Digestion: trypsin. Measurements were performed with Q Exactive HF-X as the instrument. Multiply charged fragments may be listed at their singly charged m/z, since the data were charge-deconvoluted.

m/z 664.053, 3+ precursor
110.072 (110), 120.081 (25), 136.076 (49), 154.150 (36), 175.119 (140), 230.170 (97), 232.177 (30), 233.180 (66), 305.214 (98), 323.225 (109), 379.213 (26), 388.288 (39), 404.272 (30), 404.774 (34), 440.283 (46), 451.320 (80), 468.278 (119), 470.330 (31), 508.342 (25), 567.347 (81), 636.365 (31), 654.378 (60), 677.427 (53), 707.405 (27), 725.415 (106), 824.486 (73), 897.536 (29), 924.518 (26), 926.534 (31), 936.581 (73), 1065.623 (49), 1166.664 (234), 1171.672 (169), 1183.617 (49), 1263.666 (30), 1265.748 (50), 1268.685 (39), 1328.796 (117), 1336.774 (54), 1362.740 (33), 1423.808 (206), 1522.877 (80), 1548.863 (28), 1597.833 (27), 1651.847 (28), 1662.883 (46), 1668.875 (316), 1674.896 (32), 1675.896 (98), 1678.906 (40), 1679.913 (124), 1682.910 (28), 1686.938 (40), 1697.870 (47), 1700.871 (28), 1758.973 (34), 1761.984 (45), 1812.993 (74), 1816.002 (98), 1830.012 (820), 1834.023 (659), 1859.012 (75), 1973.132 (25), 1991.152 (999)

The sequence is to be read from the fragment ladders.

Precursor m/z 664.053, charge 3+, neutral mass 1989.137 Da.

y ladder as read from the C-terminus, with water plus a proton (19.018) as the base:
y1 175.119: +156.101 = R
y? 936.581: +761.462 = a gap, not read here
y? 1065.623: +129.042 = E
y? 1166.664: +101.041 = T
y? 1265.748: +99.084 = V
y? 1336.774: +71.026 = A
y? 1423.808: +87.034 = S
y? 1522.877: +99.069 = V
Last y ion to MH+: 467.27 = Y with the terminal +304.21

From the N-terminus, the b series, with one proton (1.007) as its origin:
b1 468.278: +467.271 = Y with the terminal +304.21
b2 567.347: +99.069 = V
b3 654.378: +87.031 = S
b4 725.415: +71.037 = A
b5 824.486: +99.071 = V
b? 1183.617: +359.131 = a gap, not read here

b 1183.617 plus y 936.581 differs from the neutral mass plus two protons by 129.05 = E
b 1183.617 plus y 175.119 differs from the neutral mass plus two protons by 632.42 = a gap, not read here

Result: [+304.2071]-YVSAVTEE[gap 632.42]R, incomplete where a mass is shown.

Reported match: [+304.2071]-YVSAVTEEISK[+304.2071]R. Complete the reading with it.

632.42 Da is ISK[+304.2071], whose residues add up to 632.418.
Calculated mass 1989.139 Da; observed 1989.137 Da.

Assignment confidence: confident
Ion assignments:
m/z 1166.66: y7
m/z 1423.81: y10
m/z 175.12: y1
m/z 468.28: b1
m/z 725.42: b4
m/z 305.21: tag ion
m/z 567.35: b2
m/z 1522.88: y11
m/z 824.49: b5
m/z 936.58: y5
m/z 654.38: b3
m/z 1336.77: y9
m/z 677.43: y3-17
m/z 1265.75: y8
m/z 1065.62: y6
m/z 136.08: imm Y
m/z 1183.62: b8
m/z 440.28: a1
m/z 636.37: b3-18
m/z 404.27: y4^2
m/z 707.41: b4-18